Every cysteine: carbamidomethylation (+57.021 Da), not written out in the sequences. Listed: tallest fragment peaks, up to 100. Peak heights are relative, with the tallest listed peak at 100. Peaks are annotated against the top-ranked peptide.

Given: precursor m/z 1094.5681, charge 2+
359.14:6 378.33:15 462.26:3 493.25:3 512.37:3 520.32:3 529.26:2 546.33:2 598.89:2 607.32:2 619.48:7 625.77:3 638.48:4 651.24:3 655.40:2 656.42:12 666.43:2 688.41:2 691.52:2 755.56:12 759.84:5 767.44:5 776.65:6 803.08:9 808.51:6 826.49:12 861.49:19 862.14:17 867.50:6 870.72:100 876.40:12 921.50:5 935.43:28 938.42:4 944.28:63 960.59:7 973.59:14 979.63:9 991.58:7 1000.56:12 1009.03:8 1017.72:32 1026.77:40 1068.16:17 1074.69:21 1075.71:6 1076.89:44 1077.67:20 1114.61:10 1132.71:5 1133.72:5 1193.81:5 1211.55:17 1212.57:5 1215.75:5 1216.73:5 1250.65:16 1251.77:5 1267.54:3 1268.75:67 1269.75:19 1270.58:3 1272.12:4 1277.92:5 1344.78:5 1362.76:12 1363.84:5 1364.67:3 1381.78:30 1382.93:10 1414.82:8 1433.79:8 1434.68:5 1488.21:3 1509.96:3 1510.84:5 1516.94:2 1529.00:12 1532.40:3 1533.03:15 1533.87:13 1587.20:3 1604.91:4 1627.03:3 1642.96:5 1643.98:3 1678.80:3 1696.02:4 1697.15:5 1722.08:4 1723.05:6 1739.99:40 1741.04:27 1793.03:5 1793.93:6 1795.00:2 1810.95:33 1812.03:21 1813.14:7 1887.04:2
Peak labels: 378.33 -> y3+ | 493.25 -> y4+ | 656.42 -> y5+ | 755.56 -> y6+ | 826.49 -> y7+ | 973.59 -> y8+ | 1074.69 -> y9+ | 1211.55 -> y10+ | 1268.75 -> y11+ | 1381.78 -> y12+ | 691.52 -> y12++ | 1529.00 -> y13+ | 1642.96 -> y14+ | 1739.99 -> y15+ | 870.72 -> y15++ | 1887.04 -> y16+ | 944.28 -> y16++ | 1000.56 -> y17++ | 546.33 -> b5+ | 1114.61 -> b10+ | 1215.75 -> b11+ | 1362.76 -> b12+ | 1433.79 -> b13+ | 1533.03 -> b14+ | 1696.02 -> b15+ | 1810.95 -> b16+ | 1017.72 -> b18++ | 638.48 -> y5-H2O+ | 808.51 -> y7-H2O+ | 1250.65 -> y11-H2O+ | 1510.84 -> y13-H2O+ | 861.49 -> y15-H2O++ | 960.59 -> b9-NH3+ | 1344.78 -> b12-H2O+ | 1678.80 -> b15-NH3+ | 1793.03 -> b16-H2O+ | 1075.71 -> y9+ isotope | 1212.57 -> y10+ isotope | 1216.73 -> b11+ isotope | 1269.75 -> y11+ isotope | 1382.93 -> y12+ isotope | 1434.68 -> b13+ isotope | 1533.87 -> b14+ isotope | 1643.98 -> y14+ isotope | 1697.15 -> b15+ isotope | 1741.04 -> y15+ isotope | 1812.03 -> b16+ isotope
Candidates:
1) STIFPNFIGHTFAVYDGR(+10)K(+8) | 99%
Mods: a heavy SILAC label on R18 and a heavy SILAC label on K19
Share of listed intensity explained: 66%
Protein: Small ribosomal subunit protein uS19 (rpsS, A6QJ88)
Species: Staphylococcus aureus
Observed mass: 2187.122 Da

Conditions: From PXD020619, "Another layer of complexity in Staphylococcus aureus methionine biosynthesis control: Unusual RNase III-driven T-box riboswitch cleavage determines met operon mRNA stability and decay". Sample organism: Staphylococcus aureus subsp. aureus str. Newman. Sample details: strain: Newman; material: cells; medium: chemically defined medium without methionine; treatment: methionine addition after methionine deprivation; dose: 10 mM methionine. Proteins were cut into peptides with trypsin. Fragments were measured at unit resolution, so match them within 0.5 m/z.